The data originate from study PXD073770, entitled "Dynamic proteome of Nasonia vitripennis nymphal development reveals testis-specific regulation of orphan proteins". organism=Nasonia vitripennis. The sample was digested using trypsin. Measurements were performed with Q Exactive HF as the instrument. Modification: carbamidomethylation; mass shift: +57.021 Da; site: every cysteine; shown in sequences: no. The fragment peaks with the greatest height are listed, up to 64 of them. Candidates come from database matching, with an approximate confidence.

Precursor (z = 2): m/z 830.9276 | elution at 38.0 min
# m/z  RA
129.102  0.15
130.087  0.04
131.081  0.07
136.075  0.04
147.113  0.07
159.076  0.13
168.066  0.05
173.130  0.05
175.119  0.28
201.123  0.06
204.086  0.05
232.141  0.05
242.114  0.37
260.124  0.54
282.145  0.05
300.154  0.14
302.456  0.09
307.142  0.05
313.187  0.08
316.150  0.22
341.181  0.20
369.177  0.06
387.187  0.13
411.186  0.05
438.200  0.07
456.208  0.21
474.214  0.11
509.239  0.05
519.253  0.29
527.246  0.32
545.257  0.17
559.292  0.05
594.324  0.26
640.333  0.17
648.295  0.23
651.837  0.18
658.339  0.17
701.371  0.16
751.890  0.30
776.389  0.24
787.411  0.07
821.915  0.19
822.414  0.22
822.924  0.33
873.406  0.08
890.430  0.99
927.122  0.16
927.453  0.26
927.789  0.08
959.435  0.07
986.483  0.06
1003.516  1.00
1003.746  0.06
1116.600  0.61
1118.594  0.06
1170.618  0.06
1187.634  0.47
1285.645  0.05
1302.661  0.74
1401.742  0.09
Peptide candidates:
#1 SATVDALINKENTER [99%]
Modified residues: none
Chemical formula: C68H117N21O27
Matched intensity: 83%
Backbone bonds with an ion: 12 of 14
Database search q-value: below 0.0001
Protein match: Poly [ADP-ribose] polymerase (A0A7M7T8N1)
Protein positions: 34-48
Protein's organism: Nasonia vitripennis
Measured neutral mass: 1659.841 Da
Assigned peaks:
ion	m/z
a2	131.081
b2	159.076
int(TV-CO)	173.130
y1	175.119
int(TV)	201.123
b3-H2O	242.114
b3	260.124
int(DAL)	300.154
int(TVD)	316.150
b4-H2O	341.181
int(ATVD)	387.187
b5-H2O	456.208
b5	474.214
y4	519.253
b6-H2O	527.246
b6	545.257
y10++	594.324
b7-H2O	640.333
y5	648.295
y11++	651.837
b7	658.339
y12++	701.371
y13++	751.890
y6	776.389
y14++	787.411
p-H2O++	821.915
p-NH3++	822.414
y7-NH3	873.406
y7	890.430
y8-NH3	986.483
y8	1003.516
y9	1116.600
y10-NH3	1170.618
y10	1187.634
y11-NH3	1285.645
y11	1302.661
y12	1401.742